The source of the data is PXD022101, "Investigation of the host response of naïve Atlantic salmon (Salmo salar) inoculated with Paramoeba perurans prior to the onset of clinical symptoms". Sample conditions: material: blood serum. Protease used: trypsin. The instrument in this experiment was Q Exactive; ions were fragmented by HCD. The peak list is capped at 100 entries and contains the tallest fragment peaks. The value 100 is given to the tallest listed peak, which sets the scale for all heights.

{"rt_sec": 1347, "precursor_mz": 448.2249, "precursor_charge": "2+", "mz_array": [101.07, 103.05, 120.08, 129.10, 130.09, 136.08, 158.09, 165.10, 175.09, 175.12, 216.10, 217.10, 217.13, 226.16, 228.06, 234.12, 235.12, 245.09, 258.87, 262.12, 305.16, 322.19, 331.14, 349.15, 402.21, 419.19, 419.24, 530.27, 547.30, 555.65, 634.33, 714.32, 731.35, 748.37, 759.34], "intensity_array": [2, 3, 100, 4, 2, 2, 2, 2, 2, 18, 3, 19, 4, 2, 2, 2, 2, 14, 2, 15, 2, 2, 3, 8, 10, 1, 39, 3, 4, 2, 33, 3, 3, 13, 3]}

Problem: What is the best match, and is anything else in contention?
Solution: FNSQPFR
Match probability: 99%

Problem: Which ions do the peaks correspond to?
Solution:
y1: 175.12
y2: 322.19
y3: 419.24
y4: 547.30
y5: 634.33
y6: 748.37
b2: 262.12
b3: 349.15
y1-17: 158.09
y2-17: 305.16
y3-17: 402.21
y4-17: 530.27
y6-17: 731.35
b2-17: 245.09
b3-18: 331.14
a2: 234.12
int SQ: 216.10
immonium Q: 101.07
immonium F: 120.08

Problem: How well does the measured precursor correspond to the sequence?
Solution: From the calculated m/z, 448.2247, an error of +0.5 ppm follows.

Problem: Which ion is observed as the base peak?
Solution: m/z: 120.08 | Ion: immonium F | Description: the immonium ion of phenylalanine